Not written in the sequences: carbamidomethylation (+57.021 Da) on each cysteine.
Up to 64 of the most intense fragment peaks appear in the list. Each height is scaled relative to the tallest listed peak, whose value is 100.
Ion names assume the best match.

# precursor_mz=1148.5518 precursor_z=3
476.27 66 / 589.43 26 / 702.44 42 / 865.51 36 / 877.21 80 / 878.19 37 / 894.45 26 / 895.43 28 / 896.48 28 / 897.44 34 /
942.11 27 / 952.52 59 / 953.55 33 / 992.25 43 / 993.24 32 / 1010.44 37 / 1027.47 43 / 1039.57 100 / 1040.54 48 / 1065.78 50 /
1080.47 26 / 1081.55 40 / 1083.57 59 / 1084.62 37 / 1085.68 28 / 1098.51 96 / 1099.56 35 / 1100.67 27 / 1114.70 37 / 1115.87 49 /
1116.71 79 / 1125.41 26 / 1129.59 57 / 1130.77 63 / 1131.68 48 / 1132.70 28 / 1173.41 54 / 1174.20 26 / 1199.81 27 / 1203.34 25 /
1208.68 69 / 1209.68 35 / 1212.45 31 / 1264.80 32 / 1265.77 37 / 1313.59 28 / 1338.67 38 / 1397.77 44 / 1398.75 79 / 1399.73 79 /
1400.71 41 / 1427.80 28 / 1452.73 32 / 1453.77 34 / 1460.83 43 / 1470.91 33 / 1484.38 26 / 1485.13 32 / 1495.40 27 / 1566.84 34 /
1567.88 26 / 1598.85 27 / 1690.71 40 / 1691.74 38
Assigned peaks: [(476.27, "y4"), (589.43, "y5"), (702.44, "y6"), (865.51, "y7"), (952.52, "y8"), (1039.57, "y9"), (1338.67, "y12"), (1453.77, "y13"), (942.11, "y16²⁺"), (1116.71, "y19²⁺"), (1173.41, "y20²⁺"), (1265.77, "y22²⁺"), (1495.40, "y26²⁺"), (1027.47, "b10"), (1098.51, "b11"), (1212.45, "b12"), (1313.59, "b13"), (1460.83, "b14"), (1690.71, "b16"), (1203.34, "b22²⁺"), (1485.13, "b27²⁺"), (1598.85, "b29²⁺"), (896.48, "b9-H2O"), (897.44, "b9-NH3"), (1080.47, "b11-H2O"), (953.55, "y8 13C"), (1040.54, "y9 13C"), (1099.56, "b11 13C"), (1691.74, "b16 13C")]
Shortlist:
1. GGLNLSNEELANTFTEWNN(deam)GELSSYLIDITK, probability 65%
2. GGLNLSNEELANTFTEWN(deam)NGELSSYLIDITK, probability 15%
3. GGLNLSNEELANTFTEWNNGELSSYLIDITK via the M+1 peak, probability 10%

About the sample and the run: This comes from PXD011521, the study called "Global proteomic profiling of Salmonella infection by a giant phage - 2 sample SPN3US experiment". The digest was prepared with trypsin. Spectra from LTQ Orbitrap Velos. Fragment tolerance: 0.5 m/z.